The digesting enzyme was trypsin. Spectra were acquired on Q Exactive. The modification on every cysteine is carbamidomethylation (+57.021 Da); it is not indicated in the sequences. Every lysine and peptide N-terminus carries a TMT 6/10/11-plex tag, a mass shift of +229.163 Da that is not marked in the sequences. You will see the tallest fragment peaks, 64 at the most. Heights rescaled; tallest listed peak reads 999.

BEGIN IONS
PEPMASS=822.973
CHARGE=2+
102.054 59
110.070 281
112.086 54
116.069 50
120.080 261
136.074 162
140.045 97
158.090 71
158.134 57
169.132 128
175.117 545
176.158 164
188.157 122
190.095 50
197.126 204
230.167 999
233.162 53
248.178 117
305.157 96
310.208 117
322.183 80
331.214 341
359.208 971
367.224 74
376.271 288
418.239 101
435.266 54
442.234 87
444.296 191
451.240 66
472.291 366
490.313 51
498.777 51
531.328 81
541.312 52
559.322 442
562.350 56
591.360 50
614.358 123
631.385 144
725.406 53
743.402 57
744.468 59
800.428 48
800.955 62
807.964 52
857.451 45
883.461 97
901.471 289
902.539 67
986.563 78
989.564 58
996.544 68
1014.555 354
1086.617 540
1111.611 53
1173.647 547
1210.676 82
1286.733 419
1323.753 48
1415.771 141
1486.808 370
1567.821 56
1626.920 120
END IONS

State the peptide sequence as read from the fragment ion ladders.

The precursor appears at m/z 822.973 with charge 2+; its neutral mass is 1643.931 Da.

Start at 19.018 (water plus a proton) and follow the y series from the C-terminus:
y1 175.117: +156.099 = R
y2 322.183: +147.066 = F
y3 435.266: +113.083 = L/I
y5 631.385: +196.119 = a gap that fits P + V (order open)
y6 744.468: +113.083 = L/I
y8 902.539: +158.071 = a gap that fits A + S, or G + T (order open)
y9 989.564: +87.025 = S
y10 1086.617: +97.053 = P
y11 1173.647: +87.030 = S
y12 1286.733: +113.086 = L/I
From the end of the y ladder to the whole peptide (MH+): 358.21 = E with the terminal +229.16

Take a proton (1.007) as the start and read the b series from the N-terminus:
b1 359.208: +358.201 = E with the terminal +229.16
b2 472.291: +113.083 = L/I
b3 559.322: +87.031 = S
b5 743.402: +184.080 = a gap that fits P + S (order open)
b6 800.428: +57.026 = G
b7 901.471: +101.043 = T
b8 1014.555: +113.084 = L/I
b9 1111.611: +97.056 = P
b10 1210.676: +99.065 = V
b11 1323.753: +113.077 = L/I
Delta mass, final b ion to full peptide (MH+ minus water): 303.18 = a gap that fits F + R (order open)

The peptide matched here is EISPSGTLPVLFR; its mass is calculated as 1643.945 Da. Note that the steps do not separate L from I.

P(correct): 0.99
Assignments: y(1) +R at 175.117, y(2) +F at 322.183, y(3) +L at 435.266, y(5) +PV at 631.385, y(6) +L at 744.468, y(8) +GT at 902.539, y(9) +S at 989.564, y(10) +P at 1086.617, y(11) +S at 1173.647, y(12) +I at 1286.733, b(1) +E at 359.208, b(2) +I at 472.291, b(3) +S at 559.322, b(5) +PS at 743.402, b(6) +G at 800.428, b(7) +T at 901.471, b(8) +L at 1014.555, b(9) +P at 1111.611, b(10) +V at 1210.676, b(11) +L at 1323.753, y(1)-NH3 at 158.090, y(2)-NH3 at 305.157, y(3)-NH3 at 418.239, y(5)-NH3 at 614.358, b(3)-H2O at 541.312, b(7)-H2O at 883.461, b(8)-H2O at 996.544, a(1) at 331.214, a(2) at 444.296, a(3) at 531.328, a(8) at 986.563, internal-PV-CO at 169.132, internal-PV at 197.126, internal-LPV at 310.208, E immonium at 102.054, R-NH3 immonium at 112.086, F immonium at 120.080, cleaved tag at 230.167